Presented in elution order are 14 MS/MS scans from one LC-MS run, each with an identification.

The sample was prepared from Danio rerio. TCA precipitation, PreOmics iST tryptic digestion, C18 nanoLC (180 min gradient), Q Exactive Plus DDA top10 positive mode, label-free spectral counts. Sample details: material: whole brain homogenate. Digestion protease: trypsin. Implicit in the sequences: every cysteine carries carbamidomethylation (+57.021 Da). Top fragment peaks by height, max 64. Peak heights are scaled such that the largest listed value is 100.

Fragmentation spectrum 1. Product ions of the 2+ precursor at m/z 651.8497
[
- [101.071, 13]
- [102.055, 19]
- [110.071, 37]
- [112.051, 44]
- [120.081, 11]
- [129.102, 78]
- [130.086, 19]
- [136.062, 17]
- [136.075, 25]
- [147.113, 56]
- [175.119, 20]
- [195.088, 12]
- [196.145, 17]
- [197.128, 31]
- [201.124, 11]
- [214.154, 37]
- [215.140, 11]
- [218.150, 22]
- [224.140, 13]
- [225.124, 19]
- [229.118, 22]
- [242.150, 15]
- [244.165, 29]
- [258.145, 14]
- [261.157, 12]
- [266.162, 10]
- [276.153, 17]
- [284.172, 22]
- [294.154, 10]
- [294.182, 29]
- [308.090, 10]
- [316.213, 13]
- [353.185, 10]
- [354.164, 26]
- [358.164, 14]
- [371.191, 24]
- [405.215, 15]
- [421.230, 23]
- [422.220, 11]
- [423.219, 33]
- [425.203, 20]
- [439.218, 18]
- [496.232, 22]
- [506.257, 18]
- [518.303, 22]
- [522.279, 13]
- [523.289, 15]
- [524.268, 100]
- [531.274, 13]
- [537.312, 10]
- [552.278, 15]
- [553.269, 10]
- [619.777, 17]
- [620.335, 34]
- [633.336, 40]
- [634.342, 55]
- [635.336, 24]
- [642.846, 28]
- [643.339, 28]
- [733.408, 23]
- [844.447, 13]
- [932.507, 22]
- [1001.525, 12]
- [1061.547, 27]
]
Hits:
1) QLEAQIAQHHK (99%)
Matched intensity: 43%; Precursor neutral mass: 1301.685 Da; Order not fixed by the main ion series: Q1-L2, A4-Q5, I6-Q8
Annotation:
101.071  a1
102.055  immonium E
110.071  immonium H
129.102  y1-H2O
130.086  y1-NH3
147.113  y1
214.154  a2
224.140  b2-H2O
225.124  b2-NH3
242.150  b2
266.162  y2-H2O
284.172  y2
353.185  b3-H2O
354.164  b3-NH3
371.191  b3
421.230  y3
425.203  b4-NH3
522.279  y9-H2O++
531.274  y9++
552.278  b5-H2O
642.846  p-H2O++
643.339  p-NH3++
733.408  y6
844.447  y7-NH3
932.507  y8
1001.525  b9-H2O
1061.547  y9

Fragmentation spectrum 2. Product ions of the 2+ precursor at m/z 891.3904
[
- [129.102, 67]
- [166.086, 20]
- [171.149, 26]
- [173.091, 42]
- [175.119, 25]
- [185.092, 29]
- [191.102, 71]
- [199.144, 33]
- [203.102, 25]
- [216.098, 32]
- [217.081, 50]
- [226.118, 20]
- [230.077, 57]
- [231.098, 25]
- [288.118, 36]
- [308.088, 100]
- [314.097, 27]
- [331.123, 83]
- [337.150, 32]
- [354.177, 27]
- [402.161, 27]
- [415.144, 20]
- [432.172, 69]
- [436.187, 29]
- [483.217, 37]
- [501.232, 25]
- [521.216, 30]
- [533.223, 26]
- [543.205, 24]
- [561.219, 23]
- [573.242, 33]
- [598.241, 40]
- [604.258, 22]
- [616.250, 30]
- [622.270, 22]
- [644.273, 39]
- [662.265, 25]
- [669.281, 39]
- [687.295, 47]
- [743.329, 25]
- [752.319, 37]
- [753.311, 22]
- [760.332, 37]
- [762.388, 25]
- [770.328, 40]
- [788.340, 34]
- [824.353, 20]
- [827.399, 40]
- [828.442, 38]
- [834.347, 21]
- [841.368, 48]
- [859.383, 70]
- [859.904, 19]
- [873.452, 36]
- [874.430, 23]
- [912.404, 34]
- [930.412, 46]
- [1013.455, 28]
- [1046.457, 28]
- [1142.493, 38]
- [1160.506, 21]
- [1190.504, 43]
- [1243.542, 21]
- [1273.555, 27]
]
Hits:
1) VVVM[Oxidation]M[Oxidation]GSTSDVAHCEK (90%)
Matched intensity: 15%; Precursor neutral mass: 1780.766 Da; Order not fixed by the main ion series: V3-M4, G6-S7, T8-V11, C14-K16
Annotation:
129.102  y1-H2O
171.149  a2
199.144  b2
436.187  y3
573.242  y4
644.273  y5
669.281  y12++
1046.457  y9
1190.504  y11

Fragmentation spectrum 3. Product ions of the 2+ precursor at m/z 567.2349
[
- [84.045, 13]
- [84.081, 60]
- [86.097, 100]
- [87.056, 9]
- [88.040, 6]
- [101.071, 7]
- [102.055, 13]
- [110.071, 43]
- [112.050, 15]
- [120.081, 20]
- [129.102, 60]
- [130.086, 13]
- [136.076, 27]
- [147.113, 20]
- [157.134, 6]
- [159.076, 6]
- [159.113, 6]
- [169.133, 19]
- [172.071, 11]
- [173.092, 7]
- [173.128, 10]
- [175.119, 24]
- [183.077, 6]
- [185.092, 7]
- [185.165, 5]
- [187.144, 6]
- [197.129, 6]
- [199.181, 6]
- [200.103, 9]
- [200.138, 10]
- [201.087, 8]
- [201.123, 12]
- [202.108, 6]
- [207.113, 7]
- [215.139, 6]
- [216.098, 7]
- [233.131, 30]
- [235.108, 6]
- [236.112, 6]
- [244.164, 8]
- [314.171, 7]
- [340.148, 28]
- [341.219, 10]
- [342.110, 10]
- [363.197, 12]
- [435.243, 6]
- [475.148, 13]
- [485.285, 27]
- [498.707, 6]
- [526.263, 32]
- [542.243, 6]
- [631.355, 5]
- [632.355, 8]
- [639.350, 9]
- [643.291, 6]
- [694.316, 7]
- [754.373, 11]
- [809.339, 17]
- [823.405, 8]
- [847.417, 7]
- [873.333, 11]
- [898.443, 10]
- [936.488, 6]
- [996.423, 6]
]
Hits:
1) M[Oxidation]LDDTYM[Oxidation]GR (99%)
Matched intensity: 26%; Precursor neutral mass: 1132.455 Da; Order not fixed by the main ion series: M1-L2, Y6-G8
Annotation:
86.097  immonium L/I
88.040  immonium D
136.076  immonium Y
175.119  y1
197.129  b2-CH4SO
233.131  a2
542.243  y4
643.291  y5
694.316  y6-CH4SO
809.339  y7-CH4SO
873.333  y7

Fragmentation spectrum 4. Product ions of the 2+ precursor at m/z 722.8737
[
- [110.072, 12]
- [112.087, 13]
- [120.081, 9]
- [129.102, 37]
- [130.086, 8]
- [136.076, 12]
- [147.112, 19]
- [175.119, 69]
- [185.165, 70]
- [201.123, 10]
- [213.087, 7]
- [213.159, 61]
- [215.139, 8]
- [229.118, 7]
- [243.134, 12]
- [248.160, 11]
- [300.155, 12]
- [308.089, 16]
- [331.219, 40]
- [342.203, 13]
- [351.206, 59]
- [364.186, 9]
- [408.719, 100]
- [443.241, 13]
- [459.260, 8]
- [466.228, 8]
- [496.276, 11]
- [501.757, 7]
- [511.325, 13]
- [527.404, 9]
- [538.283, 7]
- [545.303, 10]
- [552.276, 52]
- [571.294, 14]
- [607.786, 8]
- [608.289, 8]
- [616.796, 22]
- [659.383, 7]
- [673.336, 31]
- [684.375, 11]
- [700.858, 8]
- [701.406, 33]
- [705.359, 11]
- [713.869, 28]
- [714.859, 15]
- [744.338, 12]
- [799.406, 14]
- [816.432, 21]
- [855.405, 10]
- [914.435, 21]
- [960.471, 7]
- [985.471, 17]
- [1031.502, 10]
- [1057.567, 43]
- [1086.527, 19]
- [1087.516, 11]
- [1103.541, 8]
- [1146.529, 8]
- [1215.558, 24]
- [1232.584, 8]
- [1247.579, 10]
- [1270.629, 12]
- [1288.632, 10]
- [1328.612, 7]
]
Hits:
1) VLETADDIQERR (99%)
Matched intensity: 66%; Precursor neutral mass: 1443.733 Da; Order not fixed by the main ion series: I8-Q9
Annotation:
112.087  immonium R-NH3
175.119  y1
185.165  a2
201.123  internal-DI-CO
213.159  b2
215.139  internal-LE-CO
229.118  internal-DI
243.134  internal-LE
331.219  y2
342.203  b3
408.719  y6++
443.241  y3-NH3
466.228  y7++
496.276  b5-H2O
501.757  y8++
552.276  y9++
571.294  y4-NH3
607.786  y10-H2O++
608.289  y10-NH3++
616.796  y10++
673.336  y11++
684.375  y5-NH3
701.406  y5
713.869  p-H2O++
744.338  b7
799.406  y6-NH3
816.432  y6
914.435  y7-NH3
985.471  b9
1086.527  y9-NH3
1103.541  y9
1215.558  y10-NH3
1232.584  y10
1270.629  b11

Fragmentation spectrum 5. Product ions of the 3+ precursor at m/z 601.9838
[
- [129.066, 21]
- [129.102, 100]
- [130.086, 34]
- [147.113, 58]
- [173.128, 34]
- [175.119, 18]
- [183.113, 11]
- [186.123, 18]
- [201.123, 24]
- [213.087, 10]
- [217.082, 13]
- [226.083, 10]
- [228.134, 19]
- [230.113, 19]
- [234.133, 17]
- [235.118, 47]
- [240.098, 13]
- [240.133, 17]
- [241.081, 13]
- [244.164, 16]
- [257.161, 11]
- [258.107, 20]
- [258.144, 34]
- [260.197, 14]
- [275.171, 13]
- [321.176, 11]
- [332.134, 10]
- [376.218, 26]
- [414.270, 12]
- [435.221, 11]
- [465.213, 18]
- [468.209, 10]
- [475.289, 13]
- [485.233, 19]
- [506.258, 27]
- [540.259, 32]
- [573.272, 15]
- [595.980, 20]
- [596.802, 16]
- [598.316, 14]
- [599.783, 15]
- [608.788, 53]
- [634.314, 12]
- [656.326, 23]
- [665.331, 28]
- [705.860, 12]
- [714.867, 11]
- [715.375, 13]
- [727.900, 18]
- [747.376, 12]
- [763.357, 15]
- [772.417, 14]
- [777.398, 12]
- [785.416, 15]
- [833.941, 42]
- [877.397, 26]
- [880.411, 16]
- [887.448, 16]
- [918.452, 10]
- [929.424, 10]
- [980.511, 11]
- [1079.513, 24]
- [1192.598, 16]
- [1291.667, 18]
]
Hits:
1) HPDGLRPEDQAIVTQK (99%)
Matched intensity: 47%; Precursor neutral mass: 1802.930 Da; Order not fixed by the main ion series: G4-Q10
Annotation:
129.102  y1-H2O
130.086  y1-NH3
147.113  y1
235.118  b2
257.161  y2-H2O
258.144  y2-NH3
275.171  y2
332.134  b3-H2O
376.218  y3
475.289  y4
573.272  b10++
595.980  p-H2O+++
599.783  b11-H2O++
608.788  b11++
656.326  b12-H2O++
665.331  b12++
705.860  b13-H2O++
714.867  b13++
715.375  b13++ isotope
727.900  y13++
785.416  y14++
833.941  y15++

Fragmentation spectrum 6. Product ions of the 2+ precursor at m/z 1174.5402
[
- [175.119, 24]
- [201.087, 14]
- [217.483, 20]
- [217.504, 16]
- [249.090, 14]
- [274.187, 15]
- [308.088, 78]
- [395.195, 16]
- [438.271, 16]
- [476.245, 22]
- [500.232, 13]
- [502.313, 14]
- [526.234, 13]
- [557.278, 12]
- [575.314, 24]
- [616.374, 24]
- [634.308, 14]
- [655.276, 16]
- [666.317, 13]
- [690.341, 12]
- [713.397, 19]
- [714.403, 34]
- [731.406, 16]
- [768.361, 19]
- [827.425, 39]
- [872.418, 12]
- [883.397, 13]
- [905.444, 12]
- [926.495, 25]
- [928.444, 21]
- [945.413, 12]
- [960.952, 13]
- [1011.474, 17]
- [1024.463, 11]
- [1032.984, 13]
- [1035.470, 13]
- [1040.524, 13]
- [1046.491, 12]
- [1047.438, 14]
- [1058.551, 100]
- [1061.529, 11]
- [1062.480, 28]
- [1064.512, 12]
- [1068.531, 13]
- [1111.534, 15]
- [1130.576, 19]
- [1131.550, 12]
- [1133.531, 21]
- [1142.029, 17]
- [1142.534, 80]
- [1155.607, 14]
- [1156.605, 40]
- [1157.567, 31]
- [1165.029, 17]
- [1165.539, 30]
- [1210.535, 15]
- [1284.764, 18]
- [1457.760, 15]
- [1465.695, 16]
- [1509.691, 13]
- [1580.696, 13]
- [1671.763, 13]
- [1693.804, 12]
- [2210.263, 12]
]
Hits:
1) AELDALDAQHGKTDDIEMM[Oxidation]TK (85%)
Matched intensity: 24%; Precursor neutral mass: 2347.066 Da; Order not fixed by the main ion series: A1-E2, L3-A5, L6-H10, G11-D14, M19-K21
Annotation:
201.087  b2
395.195  y3
500.232  b5
526.234  y4
655.276  y5
768.361  y6
883.397  y7
1035.470  y9-CH4SO
1046.491  b10-H2O
1064.512  b10
1142.534  p-CH4SO++
1165.539  p-H2O++
1210.535  y10-NH3
1465.695  b14
1580.696  b15
1671.763  y15-CH4SO
1693.804  b16

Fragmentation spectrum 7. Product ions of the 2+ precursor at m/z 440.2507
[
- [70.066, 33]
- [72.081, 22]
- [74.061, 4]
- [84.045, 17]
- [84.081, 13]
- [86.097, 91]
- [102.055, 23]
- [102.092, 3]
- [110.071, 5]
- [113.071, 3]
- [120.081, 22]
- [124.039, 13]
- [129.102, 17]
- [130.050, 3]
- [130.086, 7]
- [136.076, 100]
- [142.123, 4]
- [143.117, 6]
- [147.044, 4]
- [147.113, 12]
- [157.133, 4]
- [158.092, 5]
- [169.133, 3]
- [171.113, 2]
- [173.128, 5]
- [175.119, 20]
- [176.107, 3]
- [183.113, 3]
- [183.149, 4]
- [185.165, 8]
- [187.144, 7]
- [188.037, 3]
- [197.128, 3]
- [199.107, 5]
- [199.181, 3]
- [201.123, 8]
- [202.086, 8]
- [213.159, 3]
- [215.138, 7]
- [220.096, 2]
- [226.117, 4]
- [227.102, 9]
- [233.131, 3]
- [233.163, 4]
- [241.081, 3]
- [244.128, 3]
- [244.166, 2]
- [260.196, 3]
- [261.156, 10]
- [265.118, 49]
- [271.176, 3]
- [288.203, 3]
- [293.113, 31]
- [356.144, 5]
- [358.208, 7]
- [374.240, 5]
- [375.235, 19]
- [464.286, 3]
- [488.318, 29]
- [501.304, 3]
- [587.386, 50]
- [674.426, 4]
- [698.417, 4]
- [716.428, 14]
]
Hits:
1) YEVISLR (99%)
Matched intensity: 66%; Precursor neutral mass: 878.487 Da; Order not fixed by the main ion series: none
Annotation:
72.081  immonium V
84.045  immonium E-H2O
86.097  immonium L/I
102.055  immonium E
136.076  immonium Y
158.092  y1-NH3
173.128  internal-IS-CO
175.119  y1
183.113  internal-IS-H2O
185.165  internal-VI-CO
201.123  internal-IS
213.159  internal-VI
265.118  a2
271.176  y2-NH3
288.203  y2
293.113  b2
358.208  y3-NH3
375.235  y3
488.318  y4
587.386  y5
698.417  y6-H2O
716.428  y6

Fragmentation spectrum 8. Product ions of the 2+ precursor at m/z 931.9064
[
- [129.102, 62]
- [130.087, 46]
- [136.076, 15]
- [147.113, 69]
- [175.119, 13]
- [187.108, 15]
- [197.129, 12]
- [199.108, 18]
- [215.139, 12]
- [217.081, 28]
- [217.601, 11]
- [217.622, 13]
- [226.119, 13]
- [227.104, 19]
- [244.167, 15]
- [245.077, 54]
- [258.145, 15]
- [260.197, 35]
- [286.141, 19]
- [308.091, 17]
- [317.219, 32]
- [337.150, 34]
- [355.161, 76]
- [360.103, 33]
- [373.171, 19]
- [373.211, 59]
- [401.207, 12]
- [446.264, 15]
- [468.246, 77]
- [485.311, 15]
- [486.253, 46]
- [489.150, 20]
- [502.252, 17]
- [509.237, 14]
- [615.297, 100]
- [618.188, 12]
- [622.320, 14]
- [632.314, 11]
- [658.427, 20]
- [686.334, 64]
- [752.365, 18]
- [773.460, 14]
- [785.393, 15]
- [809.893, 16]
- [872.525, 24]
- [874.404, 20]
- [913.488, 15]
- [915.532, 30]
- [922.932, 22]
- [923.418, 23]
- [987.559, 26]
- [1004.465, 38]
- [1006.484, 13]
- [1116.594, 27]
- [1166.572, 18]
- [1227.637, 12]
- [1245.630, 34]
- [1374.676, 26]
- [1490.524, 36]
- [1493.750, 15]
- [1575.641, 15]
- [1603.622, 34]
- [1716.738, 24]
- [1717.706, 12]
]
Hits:
1) DEDEEEEDVDREIIK (90%)
Matched intensity: 40%; Precursor neutral mass: 1861.798 Da; Order not fixed by the main ion series: R11-E12
Annotation:
129.102  y1-H2O
130.087  y1-NH3
147.113  y1
217.081  a2
245.077  b2
260.197  y2
360.103  b3
489.150  b4
618.188  b5
658.427  y5
752.365  y12++
773.460  y6
872.525  y7
874.404  y14++
987.559  y8
1116.594  y9
1227.637  y10-H2O
1245.630  y10
1374.676  y11
1490.524  b12
1575.641  a13
1603.622  b13
1716.738  b14

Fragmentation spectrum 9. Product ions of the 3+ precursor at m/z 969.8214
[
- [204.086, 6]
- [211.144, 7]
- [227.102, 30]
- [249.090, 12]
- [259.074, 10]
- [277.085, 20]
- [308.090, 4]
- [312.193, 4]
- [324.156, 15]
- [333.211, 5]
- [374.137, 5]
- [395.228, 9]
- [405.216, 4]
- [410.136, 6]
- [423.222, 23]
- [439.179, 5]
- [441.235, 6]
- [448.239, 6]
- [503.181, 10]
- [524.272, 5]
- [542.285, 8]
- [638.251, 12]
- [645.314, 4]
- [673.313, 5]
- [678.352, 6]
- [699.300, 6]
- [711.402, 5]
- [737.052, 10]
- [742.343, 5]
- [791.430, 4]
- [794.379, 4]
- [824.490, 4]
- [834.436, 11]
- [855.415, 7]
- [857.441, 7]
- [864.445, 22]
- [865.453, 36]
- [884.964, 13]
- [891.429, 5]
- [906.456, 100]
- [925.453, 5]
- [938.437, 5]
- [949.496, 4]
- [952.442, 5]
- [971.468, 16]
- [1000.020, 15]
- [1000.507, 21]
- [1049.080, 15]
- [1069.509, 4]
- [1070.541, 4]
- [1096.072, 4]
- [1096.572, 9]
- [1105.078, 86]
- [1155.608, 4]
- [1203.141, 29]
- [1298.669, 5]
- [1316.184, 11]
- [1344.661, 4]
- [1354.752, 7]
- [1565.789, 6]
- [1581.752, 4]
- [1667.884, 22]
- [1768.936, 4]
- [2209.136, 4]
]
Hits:
1) M[Oxidation]EPEPVPITETPTDENARQQGPILTK (90%)
Matched intensity: 45%; Precursor neutral mass: 2906.442 Da; Order not fixed by the main ion series: M1-E2, P5-V6, P7-I8, P12-D14, E15-K26
Annotation:
249.090  a2
259.074  b2-H2O
277.085  b2
312.193  internal-PIT
324.156  internal-PEP
374.137  b3
423.222  internal-PEPV
441.235  internal-PITE
503.181  b4
542.285  internal-PITET
699.300  b6
834.436  y15++
884.964  y16++
891.429  b8-H2O
949.496  y17++
1000.020  y18++
1096.072  y20-H2O++
1096.572  y20-NH3++
1105.078  y20++
1203.141  y22++
1316.184  y24++
1354.752  y12
1667.884  y15
1768.936  y16
2209.136  y20

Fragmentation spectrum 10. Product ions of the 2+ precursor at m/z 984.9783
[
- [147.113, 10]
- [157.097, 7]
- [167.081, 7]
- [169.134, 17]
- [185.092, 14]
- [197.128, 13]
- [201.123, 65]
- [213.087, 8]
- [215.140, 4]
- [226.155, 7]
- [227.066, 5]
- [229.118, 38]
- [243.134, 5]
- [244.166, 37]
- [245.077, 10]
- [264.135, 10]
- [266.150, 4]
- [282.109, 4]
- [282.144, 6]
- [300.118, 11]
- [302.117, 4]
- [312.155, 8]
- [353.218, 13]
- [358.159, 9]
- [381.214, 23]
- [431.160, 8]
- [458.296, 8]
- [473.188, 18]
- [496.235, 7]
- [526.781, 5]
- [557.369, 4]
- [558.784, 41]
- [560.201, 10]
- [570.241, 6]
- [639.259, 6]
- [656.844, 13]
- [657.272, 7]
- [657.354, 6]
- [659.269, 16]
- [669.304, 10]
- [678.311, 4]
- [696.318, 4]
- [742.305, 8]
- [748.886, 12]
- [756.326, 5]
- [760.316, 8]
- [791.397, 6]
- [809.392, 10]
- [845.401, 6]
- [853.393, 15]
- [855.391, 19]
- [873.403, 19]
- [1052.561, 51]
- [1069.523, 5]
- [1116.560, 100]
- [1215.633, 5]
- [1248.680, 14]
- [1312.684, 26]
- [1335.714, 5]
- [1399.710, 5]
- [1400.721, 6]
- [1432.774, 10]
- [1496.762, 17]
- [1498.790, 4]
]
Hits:
1) DLEDPSPVPGM[Oxidation]EEVTLPK (99%)
Matched intensity: 83%; Precursor neutral mass: 1967.942 Da; Order not fixed by the main ion series: D1-L2, P9-E13, T15-L16
Annotation:
147.113  y1
157.097  internal-PS-CO
167.081  internal-PS-H2O
169.134  internal-PV-CO
185.092  internal-PS
197.128  internal-PV
201.123  a2
213.087  internal-DP
215.140  internal-TL
226.155  y2-H2O
227.066  internal-ED-H2O
229.118  b2
243.134  internal-LE
244.166  y2
245.077  internal-ED
264.135  internal-PSP-H2O
282.109  internal-DPS-H2O
282.144  internal-PSP
300.118  internal-DPS
302.117  internal-PGM[Oxidation]
358.159  b3
381.214  internal-PSPV
431.160  internal-PGM[Oxidation]E
458.296  y4
473.188  b4
526.781  y10-CH4SO++
557.369  y5
558.784  y10++
560.201  internal-PGM[Oxidation]EE
570.241  b5
639.259  b6-H2O
656.844  y12++
657.272  b6
659.269  internal-PGM[Oxidation]EEV
748.886  y14++
853.393  b8
1052.561  y10-CH4SO
1116.560  y10
1215.633  y11
1248.680  y12-CH4SO
1312.684  y12
1335.714  y13-CH4SO
1399.710  y13
1400.721  y13 isotope
1432.774  y14-CH4SO
1496.762  y14

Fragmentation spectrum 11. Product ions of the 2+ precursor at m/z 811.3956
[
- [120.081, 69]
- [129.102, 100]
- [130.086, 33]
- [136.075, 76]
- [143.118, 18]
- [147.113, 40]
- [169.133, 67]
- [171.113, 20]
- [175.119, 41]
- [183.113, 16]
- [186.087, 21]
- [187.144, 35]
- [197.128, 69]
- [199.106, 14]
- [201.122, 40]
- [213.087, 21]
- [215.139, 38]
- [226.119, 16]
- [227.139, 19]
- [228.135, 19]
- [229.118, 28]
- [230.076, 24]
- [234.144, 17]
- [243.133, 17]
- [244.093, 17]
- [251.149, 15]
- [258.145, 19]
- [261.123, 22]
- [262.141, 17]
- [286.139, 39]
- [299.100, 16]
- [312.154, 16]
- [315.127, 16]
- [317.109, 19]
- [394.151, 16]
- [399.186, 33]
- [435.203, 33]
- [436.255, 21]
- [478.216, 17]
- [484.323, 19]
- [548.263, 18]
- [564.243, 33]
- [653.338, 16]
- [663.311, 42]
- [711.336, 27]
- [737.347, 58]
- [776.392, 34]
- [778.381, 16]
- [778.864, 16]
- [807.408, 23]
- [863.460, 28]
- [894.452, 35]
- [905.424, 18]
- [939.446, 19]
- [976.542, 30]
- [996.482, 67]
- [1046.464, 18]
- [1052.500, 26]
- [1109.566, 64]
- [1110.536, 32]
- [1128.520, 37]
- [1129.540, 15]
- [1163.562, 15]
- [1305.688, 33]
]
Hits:
1) DGGSPVLGYIVECQK (99%)
Matched intensity: 35%; Precursor neutral mass: 1620.777 Da; Order not fixed by the main ion series: D1-G3, P5-V6, C13-Q14
Annotation:
129.102  y1-H2O
130.086  y1-NH3
136.075  immonium Y
147.113  y1
230.076  b3
258.145  y2-NH3
299.100  b4-H2O
317.109  b4
435.203  y3
564.243  y4
653.338  y11++
663.311  y5
776.392  y6
939.446  y7
996.482  y8
1109.566  y9
1305.688  y11

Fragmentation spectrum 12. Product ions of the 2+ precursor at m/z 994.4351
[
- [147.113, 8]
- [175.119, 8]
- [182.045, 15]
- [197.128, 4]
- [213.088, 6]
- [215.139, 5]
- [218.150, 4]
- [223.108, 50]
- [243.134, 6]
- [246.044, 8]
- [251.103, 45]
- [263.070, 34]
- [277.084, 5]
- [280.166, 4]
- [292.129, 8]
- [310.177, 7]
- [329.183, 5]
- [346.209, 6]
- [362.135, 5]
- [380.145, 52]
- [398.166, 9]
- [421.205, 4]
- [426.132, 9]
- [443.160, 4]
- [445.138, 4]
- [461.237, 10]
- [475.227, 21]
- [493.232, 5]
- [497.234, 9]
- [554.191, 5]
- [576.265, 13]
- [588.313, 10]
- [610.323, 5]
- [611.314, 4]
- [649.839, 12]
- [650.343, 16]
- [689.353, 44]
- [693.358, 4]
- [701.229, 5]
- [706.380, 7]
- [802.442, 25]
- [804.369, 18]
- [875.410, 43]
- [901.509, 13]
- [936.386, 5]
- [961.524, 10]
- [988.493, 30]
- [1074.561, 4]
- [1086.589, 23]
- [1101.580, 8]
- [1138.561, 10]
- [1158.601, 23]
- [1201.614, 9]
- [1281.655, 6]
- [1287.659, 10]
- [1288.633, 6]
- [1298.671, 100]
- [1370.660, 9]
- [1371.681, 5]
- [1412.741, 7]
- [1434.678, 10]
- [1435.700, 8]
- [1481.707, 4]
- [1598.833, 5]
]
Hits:
1) DM[Oxidation]YQM[Oxidation]EGLIADLDDQAK (99%)
Matched intensity: 33%; Precursor neutral mass: 1986.856 Da; Order not fixed by the main ion series: D1-M2
Annotation:
147.113  y1
218.150  y2
263.070  b2
329.183  y3-NH3
346.209  y3
362.135  b3-CH4SO
426.132  b3
461.237  y4
554.191  b4
576.265  y5
689.353  y6
701.229  b5
804.369  y7
875.410  y8
988.493  y9
1101.580  y10
1158.601  y11
1287.659  y12
1434.678  y13

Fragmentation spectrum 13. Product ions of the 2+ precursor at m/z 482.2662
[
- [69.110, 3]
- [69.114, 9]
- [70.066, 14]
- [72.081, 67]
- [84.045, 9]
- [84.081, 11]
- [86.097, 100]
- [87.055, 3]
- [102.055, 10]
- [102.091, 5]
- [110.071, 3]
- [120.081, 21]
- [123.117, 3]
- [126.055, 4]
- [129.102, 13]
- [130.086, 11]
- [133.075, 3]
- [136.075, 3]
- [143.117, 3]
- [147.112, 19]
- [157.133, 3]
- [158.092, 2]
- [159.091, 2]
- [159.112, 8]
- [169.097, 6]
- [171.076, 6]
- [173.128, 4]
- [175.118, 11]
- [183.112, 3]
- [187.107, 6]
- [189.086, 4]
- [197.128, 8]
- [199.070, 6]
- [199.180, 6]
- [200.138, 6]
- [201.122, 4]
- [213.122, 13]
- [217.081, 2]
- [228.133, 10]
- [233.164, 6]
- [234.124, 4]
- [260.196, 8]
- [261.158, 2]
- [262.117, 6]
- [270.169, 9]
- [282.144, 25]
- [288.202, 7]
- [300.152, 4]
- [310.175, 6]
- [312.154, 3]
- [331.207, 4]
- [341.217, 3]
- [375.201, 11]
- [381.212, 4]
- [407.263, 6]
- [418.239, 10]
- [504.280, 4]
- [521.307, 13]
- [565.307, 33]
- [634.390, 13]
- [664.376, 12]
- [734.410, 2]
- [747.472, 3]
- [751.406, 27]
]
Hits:
1) [Acetyl]-AVSVFSGVR (99%)
Matched intensity: 36%; Precursor neutral mass: 962.518 Da; Order not fixed by the main ion series: A1-V2, G7-V8
Annotation:
72.081  immonium V
120.081  immonium F
158.092  y1-NH3
175.118  y1
213.122  b2
282.144  b3-H2O
300.152  b3
331.207  y3
381.212  b4-H2O
418.239  y4
565.307  y5
664.376  y6
751.406  y7
Looks chimeric with: ESLLNFIK, 2+, precursor 482.28. Ions: y1 147.112, b2 217.081, y2 260.196, y3 407.263, y4 521.307, y5 634.390, y6 747.472

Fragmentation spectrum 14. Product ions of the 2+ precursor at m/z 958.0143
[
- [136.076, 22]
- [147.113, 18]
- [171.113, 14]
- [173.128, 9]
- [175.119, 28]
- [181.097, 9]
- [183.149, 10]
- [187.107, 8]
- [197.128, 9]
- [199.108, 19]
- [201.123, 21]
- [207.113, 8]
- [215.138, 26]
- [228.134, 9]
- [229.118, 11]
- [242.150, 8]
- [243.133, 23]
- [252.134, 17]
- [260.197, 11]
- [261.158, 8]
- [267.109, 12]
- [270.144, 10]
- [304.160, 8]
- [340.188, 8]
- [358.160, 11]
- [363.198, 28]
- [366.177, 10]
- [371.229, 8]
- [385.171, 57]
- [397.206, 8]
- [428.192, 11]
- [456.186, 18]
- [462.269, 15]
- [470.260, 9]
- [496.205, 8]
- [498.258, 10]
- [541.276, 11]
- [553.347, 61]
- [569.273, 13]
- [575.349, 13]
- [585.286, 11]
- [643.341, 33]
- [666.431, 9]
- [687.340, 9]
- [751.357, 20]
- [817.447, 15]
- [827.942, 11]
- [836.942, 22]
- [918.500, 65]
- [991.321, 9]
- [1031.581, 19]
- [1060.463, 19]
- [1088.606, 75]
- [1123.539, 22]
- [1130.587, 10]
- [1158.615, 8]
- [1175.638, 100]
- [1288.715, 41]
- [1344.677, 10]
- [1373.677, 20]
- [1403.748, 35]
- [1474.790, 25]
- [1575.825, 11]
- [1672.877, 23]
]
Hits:
1) IEPTADLSGITNQLVTSR (99%)
Matched intensity: 64%; Precursor neutral mass: 1914.014 Da; Order not fixed by the main ion series: I1-E2, N12-Q13, T16-S17
Annotation:
171.113  internal-GI
173.128  internal-LS-CO
175.119  y1
181.097  internal-PT-H2O
199.108  internal-PT
201.123  internal-LS
215.138  a2
229.118  internal-DL
242.150  internal-QL
243.133  b2
252.134  internal-PTA-H2O
270.144  internal-PTA
340.188  b3
363.198  y3
371.229  internal-LSGI
385.171  internal-PTAD
462.269  y4
498.258  internal-PTADL
575.349  y5
585.286  internal-PTADLS
817.447  y7
827.942  y16-H2O++
836.942  y16++
918.500  y8
1031.581  y9
1088.606  y10
1158.615  y11-NH3
1175.638  y11
1288.715  y12
1403.748  y13
1474.790  y14
1575.825  y15
1672.877  y16